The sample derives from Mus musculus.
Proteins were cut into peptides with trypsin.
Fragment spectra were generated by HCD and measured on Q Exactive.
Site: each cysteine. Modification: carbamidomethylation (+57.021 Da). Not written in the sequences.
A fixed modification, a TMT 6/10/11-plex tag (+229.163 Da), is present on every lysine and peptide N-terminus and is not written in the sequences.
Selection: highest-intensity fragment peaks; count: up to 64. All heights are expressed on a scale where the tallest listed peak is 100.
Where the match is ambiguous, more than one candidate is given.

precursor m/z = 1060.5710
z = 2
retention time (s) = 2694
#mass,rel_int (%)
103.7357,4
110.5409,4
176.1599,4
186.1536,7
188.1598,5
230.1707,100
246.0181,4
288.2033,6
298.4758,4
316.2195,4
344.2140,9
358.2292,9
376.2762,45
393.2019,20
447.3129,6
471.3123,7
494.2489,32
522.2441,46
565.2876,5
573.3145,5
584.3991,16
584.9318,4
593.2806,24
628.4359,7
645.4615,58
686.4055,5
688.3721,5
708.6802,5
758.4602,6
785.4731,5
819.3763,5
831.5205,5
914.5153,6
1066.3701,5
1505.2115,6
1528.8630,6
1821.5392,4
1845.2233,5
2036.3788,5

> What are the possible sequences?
{"M[Dioxidation]EAPEIELDADLRK": 0.90}

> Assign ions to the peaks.
cleaved tag 230.1707; y_1+ 376.2762; b_1+ 393.2019; a_2+ 494.2489; b_2+ 522.2441; a_3+ 565.2876; b_3+ 593.2806; y_3-NH3+ 628.4359; y_3+ 645.4615; b_5+ 819.3763; y_5+ 831.5205